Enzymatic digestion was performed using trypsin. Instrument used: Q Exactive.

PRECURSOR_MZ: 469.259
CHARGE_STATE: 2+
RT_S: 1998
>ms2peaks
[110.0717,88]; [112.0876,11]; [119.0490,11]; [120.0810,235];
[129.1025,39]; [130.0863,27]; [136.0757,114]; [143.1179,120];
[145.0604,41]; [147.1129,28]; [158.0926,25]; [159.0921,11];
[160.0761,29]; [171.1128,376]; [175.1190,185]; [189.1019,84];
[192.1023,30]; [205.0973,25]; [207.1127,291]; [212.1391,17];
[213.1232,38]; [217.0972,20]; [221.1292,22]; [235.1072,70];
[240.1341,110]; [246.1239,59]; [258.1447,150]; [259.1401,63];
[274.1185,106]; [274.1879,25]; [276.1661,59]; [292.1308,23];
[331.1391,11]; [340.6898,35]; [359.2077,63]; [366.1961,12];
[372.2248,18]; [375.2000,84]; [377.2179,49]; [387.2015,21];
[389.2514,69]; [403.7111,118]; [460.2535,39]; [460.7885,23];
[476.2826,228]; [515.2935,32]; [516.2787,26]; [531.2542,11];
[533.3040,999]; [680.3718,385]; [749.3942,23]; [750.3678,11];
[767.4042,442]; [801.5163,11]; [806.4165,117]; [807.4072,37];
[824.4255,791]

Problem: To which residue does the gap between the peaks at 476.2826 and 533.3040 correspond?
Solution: The peaks are 57.0214 apart, matching glycine (G) with residue mass 57.0215.

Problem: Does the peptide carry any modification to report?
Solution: Nope.

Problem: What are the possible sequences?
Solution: LGSFGSITR (very strong, 99%)

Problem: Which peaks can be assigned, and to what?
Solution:
immonium R-17: 112.09
immonium F: 120.08
a2: 143.12
internal GS: 145.06
y1-17: 158.09
b2: 171.11
y1: 175.12
internal FG: 205.10
internal SF-28: 207.11
internal SF-18: 217.10
internal SF: 235.11
b3-18: 240.13
b3: 258.14
y2-17: 259.14
internal GSF-18: 274.12
y2: 276.17
internal GSF: 292.13
y6(2+): 340.69
y3-17: 372.22
y7-18(2+): 375.20
b4-18: 387.20
y3: 389.25
y8-18(2+): 403.71
p-18(2+): 460.25
y4: 476.28
y5-18: 515.29
y5-17: 516.28
b6-18: 531.25
y5: 533.30
y6: 680.37
y7-18: 749.39
y7: 767.40
y8-18: 806.42
y8: 824.43

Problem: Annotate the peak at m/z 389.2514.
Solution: You are looking at y3 at m/z 389.2514, which corresponds to the last 3 residues (ITR), charge 1+.